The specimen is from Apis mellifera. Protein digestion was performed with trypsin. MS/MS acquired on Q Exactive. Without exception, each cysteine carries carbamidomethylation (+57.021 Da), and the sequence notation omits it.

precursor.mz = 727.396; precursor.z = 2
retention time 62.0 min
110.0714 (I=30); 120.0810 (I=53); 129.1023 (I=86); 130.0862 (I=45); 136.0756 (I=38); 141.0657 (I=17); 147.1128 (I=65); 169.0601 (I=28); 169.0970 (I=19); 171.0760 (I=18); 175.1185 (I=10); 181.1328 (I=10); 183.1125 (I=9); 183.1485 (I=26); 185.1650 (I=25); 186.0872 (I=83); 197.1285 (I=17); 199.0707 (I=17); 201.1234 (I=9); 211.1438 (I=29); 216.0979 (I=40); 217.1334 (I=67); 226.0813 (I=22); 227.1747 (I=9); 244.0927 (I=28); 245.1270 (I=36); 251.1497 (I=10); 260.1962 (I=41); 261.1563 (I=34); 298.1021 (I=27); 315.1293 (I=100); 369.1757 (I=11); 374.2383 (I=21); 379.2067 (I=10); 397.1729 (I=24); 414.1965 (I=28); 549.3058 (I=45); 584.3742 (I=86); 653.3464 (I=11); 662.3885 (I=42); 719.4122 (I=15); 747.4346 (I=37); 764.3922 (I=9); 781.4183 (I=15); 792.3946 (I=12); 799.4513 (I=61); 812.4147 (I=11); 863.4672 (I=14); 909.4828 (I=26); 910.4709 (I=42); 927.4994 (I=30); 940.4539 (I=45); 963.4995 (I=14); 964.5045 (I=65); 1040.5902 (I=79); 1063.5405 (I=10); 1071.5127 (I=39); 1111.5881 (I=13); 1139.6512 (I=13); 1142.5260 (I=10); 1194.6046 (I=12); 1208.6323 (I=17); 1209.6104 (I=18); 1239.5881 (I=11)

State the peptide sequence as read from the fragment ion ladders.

The precursor ion at m/z 727.396 carries charge 2+, so its neutral mass is 1452.777 Da.

The y ions, taken from the C-terminus, build up from water plus a proton (19.018):
y1 147.1128: +128.0950 = K
y2 260.1962: +113.0834 = L/I
y? 549.3058: +289.1096 = an unresolved gap
y? 662.3885: +113.0827 = L/I
y? 799.4513: +137.0628 = H
y? 927.4994: +128.0481 = Q
y? 1040.5902: +113.0908 = L/I
y? 1139.6512: +99.0610 = V
Spacing between the final y ion and MH+: 314.13 = maybe Q + W; order not shown

b ions: N-terminus first, starting mass one proton (1.007):
b2 186.0872: +185.0799 = maybe A + N, or G + Q; order not shown
b3 315.1293: +129.0421 = E
b4 414.1965: +99.0672 = V
b? 792.3946: +378.1981 = an unresolved gap
b? 1063.5405: +271.1459 = maybe D + R; order not shown
Between the last b ion and the whole peptide (MH+ - H2O): 372.23 = an unresolved gap

Given the precursor mass, the b ion at 1063.5405 and the y ion at 549.3058 break bonds that are 158.05 apart: maybe A + S, or G + T; order not shown
Given the precursor mass, the b ion at 1063.5405 and the y ion at 260.1962 break bonds that are 131.06 apart: M

Putting the steps together: {185.0799}EVLQHL{158.05}MLK. This is not a full sequence. Any L could be I.

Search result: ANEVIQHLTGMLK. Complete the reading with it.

- AN: calculated 185.080, observed 185.0799
- TG: calculated 158.069, observed 158.05
Peptide mass: 1452.776 Da (calculated).

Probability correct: 99%
Peaks accounted for: 110.0714 is immonium H, 129.1023 is y1-H2O+, 130.0862 is y1-NH3+, 147.1128 is y1+, 169.0601 is b2-NH3+, 186.0872 is b2+, 251.1497 is internal HL, 260.1962 is y2+, 298.1021 is b3-NH3+, 315.1293 is b3+, 379.2067 is internal IQH, 397.1729 is b4-NH3+, 414.1965 is b4+, 549.3058 is y5+, 662.3885 is y6+, 792.3946 is b7+, 799.4513 is y7+, 909.4828 is y8-H2O+, 910.4709 is y8-NH3+, 927.4994 is y8+, 1040.5902 is y9+, 1063.5405 is b10+, 1139.6512 is y10+, 1194.6046 is b11+
Probable co-eluting peptide: NEPFTDYPLLGGK (2+), giving 244.0927 is b2+, 261.1563 is y3+, 374.2383 is y4+, 584.3742 is y6+, 747.4346 is y7+